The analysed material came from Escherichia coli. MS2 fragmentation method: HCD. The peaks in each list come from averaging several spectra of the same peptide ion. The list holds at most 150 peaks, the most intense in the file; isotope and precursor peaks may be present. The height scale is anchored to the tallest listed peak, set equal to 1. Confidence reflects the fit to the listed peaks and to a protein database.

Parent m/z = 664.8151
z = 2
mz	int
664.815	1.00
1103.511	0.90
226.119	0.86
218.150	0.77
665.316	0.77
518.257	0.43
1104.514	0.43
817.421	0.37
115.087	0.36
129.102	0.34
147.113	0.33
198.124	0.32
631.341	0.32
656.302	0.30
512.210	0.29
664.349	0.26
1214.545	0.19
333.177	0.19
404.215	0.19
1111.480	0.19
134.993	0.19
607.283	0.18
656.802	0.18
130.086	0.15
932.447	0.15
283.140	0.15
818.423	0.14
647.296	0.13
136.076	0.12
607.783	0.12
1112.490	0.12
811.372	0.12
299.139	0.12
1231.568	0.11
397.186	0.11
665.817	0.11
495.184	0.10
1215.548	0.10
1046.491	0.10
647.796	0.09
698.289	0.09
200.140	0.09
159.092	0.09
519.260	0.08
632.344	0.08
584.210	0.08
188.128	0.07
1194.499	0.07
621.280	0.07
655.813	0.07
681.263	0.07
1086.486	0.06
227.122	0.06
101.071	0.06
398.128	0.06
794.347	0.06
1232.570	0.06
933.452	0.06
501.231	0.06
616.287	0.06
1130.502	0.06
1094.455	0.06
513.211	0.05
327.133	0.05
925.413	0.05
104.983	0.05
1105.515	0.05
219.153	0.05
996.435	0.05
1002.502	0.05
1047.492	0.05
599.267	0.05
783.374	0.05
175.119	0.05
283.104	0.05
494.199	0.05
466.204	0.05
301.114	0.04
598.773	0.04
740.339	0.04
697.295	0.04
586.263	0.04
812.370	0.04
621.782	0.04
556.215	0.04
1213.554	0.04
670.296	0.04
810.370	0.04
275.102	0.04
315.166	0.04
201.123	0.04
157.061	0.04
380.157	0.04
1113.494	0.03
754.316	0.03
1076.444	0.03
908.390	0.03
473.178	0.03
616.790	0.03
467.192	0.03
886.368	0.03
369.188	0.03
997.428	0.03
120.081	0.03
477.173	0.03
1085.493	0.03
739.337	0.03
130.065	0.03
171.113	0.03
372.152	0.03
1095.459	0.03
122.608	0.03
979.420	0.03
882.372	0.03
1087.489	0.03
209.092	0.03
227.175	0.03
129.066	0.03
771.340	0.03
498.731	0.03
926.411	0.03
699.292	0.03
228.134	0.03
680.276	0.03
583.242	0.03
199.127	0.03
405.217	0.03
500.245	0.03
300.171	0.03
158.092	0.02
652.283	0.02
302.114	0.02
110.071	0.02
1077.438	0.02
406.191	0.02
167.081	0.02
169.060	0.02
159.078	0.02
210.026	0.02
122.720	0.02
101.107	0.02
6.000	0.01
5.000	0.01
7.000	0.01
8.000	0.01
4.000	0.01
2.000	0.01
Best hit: PQGNDWLNADAK (firm, 99%)
Chemical formula: C57H85N17O20 | Calculated monoisotopic mass: 1327.6157 Da | Bonds covered: 11 of 11
Annotation:
147.113,y1
218.150,y2
333.177,y3
404.215,y4
518.257,y5
631.341,y6
817.421,y7
932.447,y8
1046.491,y9
1103.511,y10
1231.568,y11
616.287,y11++
226.119,b2
283.140,b3
397.186,b4
512.210,b5
698.289,b6
811.372,b7
925.413,b8
1111.480,b10
129.102,y1-H2O
130.086,y1-NH3
200.140,y2-H2O
201.123,y2-NH3
315.166,y3-H2O
500.245,y5-H2O
501.231,y5-NH3
1085.493,y10-H2O
1086.486,y10-NH3
1213.554,y11-H2O
1214.545,y11-NH3
607.283,y11-H2O++
209.092,b2-NH3
380.157,b4-NH3
494.199,b5-H2O
495.184,b5-NH3
680.276,b6-H2O
681.263,b6-NH3
794.347,b7-NH3
908.390,b8-NH3
979.420,b9-NH3
1094.455,b10-NH3
198.124,a2
369.188,a4
670.296,a6
783.374,a7
655.813,precursor-H2O++
656.302,precursor-NH3++
664.815,precursor++
228.134,int(LN)
300.171,int(WL)
301.114,int(NAD)
302.114,int(DW)
372.152,int(NADA)
473.178,int(GNDW)
101.071,imm. Q
101.107,imm. K
159.092,imm. W
199.127,a2 isotope
219.153,y2 isotope
227.122,b2 isotope
405.217,y4 isotope
513.211,b5 isotope
519.260,y5 isotope
607.783,y11-H2O++ isotope
616.790,y11++ isotope
632.344,y6 isotope
656.802,precursor-NH3++ isotope
665.316,precursor++ isotope
665.817,precursor++ 2nd isotope
699.292,b6 isotope
812.370,b7 isotope
818.423,y7 isotope
926.411,b8 isotope
933.452,y8 isotope
1047.492,y9 isotope
1087.489,y10-NH3 isotope
1095.459,b10-NH3 isotope
1104.514,y10 isotope
1105.515,y10 2nd isotope
1112.490,b10 isotope
1113.494,b10 2nd isotope
1215.548,y11-NH3 isotope
1232.570,y11 isotope